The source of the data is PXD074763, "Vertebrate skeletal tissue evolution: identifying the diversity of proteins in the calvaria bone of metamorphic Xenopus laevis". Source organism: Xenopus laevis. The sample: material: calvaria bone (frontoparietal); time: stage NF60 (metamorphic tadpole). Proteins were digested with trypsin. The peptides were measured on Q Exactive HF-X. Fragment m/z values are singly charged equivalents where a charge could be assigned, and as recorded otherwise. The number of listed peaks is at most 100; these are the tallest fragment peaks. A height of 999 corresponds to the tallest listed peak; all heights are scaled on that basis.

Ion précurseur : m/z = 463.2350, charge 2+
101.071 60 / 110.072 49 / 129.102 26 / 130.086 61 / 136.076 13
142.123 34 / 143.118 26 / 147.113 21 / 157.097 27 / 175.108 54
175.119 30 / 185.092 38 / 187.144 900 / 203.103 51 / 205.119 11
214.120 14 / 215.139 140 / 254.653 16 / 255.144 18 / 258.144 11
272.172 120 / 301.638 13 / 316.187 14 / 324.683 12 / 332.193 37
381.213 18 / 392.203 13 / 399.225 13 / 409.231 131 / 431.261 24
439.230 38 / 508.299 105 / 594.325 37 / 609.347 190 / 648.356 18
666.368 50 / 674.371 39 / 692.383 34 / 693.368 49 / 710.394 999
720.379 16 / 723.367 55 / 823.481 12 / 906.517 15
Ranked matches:
1. TTEYVGQK 0.90
Modifications: none | Formula: C40H64N10O15 | Share of listed intensity explained: 13% | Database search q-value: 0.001 | Precursor neutral mass: 924.455 Da | Termini: one end was not made by the enzyme
Explained peaks:
y1-NH3: 130.086
Imm-Q: 101.071
y6: 723.367
a2: 175.108
b2: 203.103
b2-H2O: 185.092
y5: 594.325
y3: 332.193
y1-H2O: 129.102
y4: 431.261
y1: 147.113
Imm-Y: 136.076
y2-NH3: 258.144